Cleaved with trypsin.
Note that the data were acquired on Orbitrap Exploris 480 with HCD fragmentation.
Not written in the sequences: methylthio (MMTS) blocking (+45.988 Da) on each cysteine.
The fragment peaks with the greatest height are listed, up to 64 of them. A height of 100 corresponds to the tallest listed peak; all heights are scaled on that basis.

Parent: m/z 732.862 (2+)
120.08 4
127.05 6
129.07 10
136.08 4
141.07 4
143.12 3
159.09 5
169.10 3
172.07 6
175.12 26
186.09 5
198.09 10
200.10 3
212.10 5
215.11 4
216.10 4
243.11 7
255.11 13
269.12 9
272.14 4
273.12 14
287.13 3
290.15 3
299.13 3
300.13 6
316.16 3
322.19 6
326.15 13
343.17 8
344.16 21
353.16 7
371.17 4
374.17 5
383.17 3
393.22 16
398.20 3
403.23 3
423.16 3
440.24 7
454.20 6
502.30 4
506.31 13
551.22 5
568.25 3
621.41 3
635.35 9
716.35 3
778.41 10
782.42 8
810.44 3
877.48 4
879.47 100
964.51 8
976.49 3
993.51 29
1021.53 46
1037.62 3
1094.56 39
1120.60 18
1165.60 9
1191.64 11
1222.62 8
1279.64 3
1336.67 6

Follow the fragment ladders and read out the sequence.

Precursor at m/z 732.862 and 2+, hence neutral mass 1463.709 Da.

With water plus a proton (19.018) as the starting point, the y ladder from the C-terminus reads:
y1 175.12: +156.10 = R
y2 322.19: +147.07 = F
y3 393.22: +71.03 = A
y4 506.31: +113.09 = L/I
y5 635.35: +129.04 = E
y6 782.42: +147.07 = F
y7 879.47: +97.05 = P
y8 993.51: +114.04 = N
y9 1094.56: +101.05 = T
y10 1165.60: +71.04 = A
y11 1222.62: +57.02 = G
y12 1279.64: +57.02 = G
y13 1336.67: +57.03 = G
The gap from the last y ion to the whole peptide (MH+) is 128.05, which corresponds to a gap, perhaps Q, or A + G

The b series is read from the N-terminus and starts from a proton (1.007):
b(n) 129.07: +128.06 = a gap, perhaps Q, or A + G
b(n) 186.09: +57.02 = G
b(n) 243.11: +57.02 = G
b(n) 300.13: +57.02 = G
b(n) 371.17: +71.04 = A

Reading, N- to C-terminus: <gap 128.06>GGGATNPFELAFR (unresolved stretches are given as masses). Any L could be I.

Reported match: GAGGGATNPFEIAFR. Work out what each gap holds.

Gap 128.06 -> GA (128.059)
Calculated mass 1463.716 Da; observed 1463.709 Da.

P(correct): 99%
Fragment matches: 120.08 F immonium, 129.07 b2, 172.07 int(GGG), 175.12 y1, 186.09 b3, 198.09 int(TN-18), 212.10 int(NP), 215.11 a4, 216.10 int(TN), 243.11 b4, 269.12 int(ATN-18), 272.14 a5, 287.13 int(ATN), 300.13 b5, 322.19 y2, 343.17 a6, 353.16 b6-18, 371.17 b6, 374.17 int(PFE), 393.22 y3, 440.24 y7^2, 454.20 b7-18, 506.31 y4, 568.25 b8-18, 635.35 y5, 782.42 y6, 879.47 y7, 976.49 y8-17, 993.51 y8, 1094.56 y9, 1165.60 y10, 1222.62 y11, 1279.64 y12, 1336.67 y13
Likely interfering peptide: GSQAVGSVFEVLDR [z=2] - 273.12 b3, 290.15 y2, 344.16 b4, 403.23 y3, 502.30 y4, 778.41 y6, 964.51 y8, 1021.53 y9, 1120.60 y10, 1191.64 y11